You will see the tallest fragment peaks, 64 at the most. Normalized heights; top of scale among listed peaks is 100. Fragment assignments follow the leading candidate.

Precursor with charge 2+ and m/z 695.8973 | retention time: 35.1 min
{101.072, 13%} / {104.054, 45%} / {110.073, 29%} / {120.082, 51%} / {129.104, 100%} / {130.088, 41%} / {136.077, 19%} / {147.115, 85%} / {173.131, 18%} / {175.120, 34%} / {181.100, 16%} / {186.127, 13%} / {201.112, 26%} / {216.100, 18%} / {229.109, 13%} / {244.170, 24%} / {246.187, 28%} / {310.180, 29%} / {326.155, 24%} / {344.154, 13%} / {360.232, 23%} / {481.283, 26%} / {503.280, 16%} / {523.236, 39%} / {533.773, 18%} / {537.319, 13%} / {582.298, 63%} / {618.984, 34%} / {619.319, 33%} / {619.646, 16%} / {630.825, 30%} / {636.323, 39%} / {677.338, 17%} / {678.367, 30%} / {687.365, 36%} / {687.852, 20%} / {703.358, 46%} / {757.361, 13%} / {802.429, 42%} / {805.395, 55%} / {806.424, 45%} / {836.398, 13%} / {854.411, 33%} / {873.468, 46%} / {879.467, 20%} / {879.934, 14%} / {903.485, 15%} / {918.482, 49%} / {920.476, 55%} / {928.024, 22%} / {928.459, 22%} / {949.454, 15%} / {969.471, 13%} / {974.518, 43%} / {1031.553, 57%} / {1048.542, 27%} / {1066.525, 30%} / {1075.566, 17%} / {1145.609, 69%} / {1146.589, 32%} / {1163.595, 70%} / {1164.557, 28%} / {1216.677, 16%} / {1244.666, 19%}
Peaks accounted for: 101.072 = immonium Q | 129.104 = y(1)-H2O | 130.088 = y(1)-NH3 | 136.077 = immonium Y | 147.115 = y(1) | 246.187 = y(2) | 360.232 = y(3) | 805.395 = b(6) | 918.482 = b(7) | 1031.553 = b(8) | 1145.609 = b(9) | 1216.677 = a(10) | 1244.666 = b(10)
Rank 1: LREYQDLLNVK - 99%
Chemical formula: C62H103N17O19
Monoisotopic mass: 1389.7616 Da
Precursor mass error: +13.2 ppm
Observed mass: 1389.780 Da
Stretches of unproven order: L1-D6

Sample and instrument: Sampled organism(s): Homo sapiens. The sample: strain: HK-2; material: cells. Digestion: trypsin. Measured on Q Exactive (HCD).